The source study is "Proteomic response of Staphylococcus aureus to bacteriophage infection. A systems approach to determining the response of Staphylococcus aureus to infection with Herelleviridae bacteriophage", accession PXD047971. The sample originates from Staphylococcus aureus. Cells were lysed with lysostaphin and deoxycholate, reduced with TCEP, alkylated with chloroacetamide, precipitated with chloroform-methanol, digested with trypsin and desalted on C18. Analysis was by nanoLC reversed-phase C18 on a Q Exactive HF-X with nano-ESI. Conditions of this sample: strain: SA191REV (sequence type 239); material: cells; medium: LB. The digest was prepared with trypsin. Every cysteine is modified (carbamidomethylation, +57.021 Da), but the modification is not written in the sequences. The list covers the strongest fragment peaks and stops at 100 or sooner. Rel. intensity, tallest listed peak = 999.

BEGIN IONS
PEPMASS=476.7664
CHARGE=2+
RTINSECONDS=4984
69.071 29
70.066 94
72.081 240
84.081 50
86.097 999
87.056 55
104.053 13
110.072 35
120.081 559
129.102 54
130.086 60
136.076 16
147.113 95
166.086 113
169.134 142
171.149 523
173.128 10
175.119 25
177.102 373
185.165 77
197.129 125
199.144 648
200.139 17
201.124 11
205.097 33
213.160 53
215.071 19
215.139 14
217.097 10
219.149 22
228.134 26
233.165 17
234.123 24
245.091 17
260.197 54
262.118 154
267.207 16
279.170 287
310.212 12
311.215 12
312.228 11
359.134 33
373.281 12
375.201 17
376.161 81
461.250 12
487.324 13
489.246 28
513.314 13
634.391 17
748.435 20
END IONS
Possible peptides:
1. GFNFNIIK | almost certain, 99%
Modifications: none; Theoretical neutral mass: 951.5178 Da; Cleavages seen: 6 of 7; Precursor neutral mass: 951.518 Da
Peak annotations: {"84.081": "immonium K-NH3", "86.097": "immonium L/I", "87.056": "immonium N", "120.081": "immonium F", "129.102": "y1-H2O", "130.086": "y1-NH3", "147.113": "y1", "177.102": "a2", "200.139": "internal-NI-CO", "205.097": "b2", "228.134": "internal-NI", "234.123": "internal-FN-CO", "260.197": "y2", "262.118": "internal-FN", "373.281": "y3", "375.201": "internal-FNI", "376.161": "internal-NFN", "487.324": "y4", "489.246": "internal-NFNI", "634.391": "y5", "748.435": "y6"}